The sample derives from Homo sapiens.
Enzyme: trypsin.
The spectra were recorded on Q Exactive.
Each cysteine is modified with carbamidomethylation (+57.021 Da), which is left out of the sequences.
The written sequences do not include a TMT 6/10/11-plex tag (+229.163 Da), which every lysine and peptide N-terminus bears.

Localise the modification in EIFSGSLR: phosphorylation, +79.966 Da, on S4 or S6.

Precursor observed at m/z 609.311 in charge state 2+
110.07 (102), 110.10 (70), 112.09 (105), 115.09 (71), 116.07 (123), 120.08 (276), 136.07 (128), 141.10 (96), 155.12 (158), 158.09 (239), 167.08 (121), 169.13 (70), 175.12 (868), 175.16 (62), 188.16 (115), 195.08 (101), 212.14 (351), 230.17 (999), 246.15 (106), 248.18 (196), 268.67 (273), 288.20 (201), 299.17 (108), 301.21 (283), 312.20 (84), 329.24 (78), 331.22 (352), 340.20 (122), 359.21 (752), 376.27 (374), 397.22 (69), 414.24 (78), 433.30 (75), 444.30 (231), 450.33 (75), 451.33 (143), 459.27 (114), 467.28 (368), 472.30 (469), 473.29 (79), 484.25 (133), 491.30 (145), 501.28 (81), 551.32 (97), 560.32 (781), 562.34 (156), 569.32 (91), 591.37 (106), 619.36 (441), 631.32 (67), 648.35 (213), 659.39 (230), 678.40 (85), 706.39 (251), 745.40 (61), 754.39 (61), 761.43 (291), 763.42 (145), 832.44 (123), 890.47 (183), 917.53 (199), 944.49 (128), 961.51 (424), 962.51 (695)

Looking at b4 at 706.39 and b5 at 763.42, the match is with S6, not with S4. EIFSGS(ph)LR, modified at S6.

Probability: 99%
Annotated peaks:
m/z 175.12: y1
m/z 288.20: y2
m/z 359.21: b1
m/z 472.30: b2
m/z 619.36: b3
m/z 706.39: b4
m/z 763.42: b5
m/z 158.09: y1-NH3
m/z 414.24: y4-H3PO4
m/z 501.28: y5-H3PO4
m/z 648.35: y6-H3PO4
m/z 761.43: y7-H3PO4
m/z 745.40: b5-H2O
m/z 832.44: b6-H3PO4
m/z 331.22: a1
m/z 444.30: a2
m/z 591.37: a3
m/z 678.40: a4
m/z 560.32: parent-H3PO4^2
m/z 112.09: Imm-R-NH3
m/z 120.08: Imm-F
m/z 230.17: cleaved tag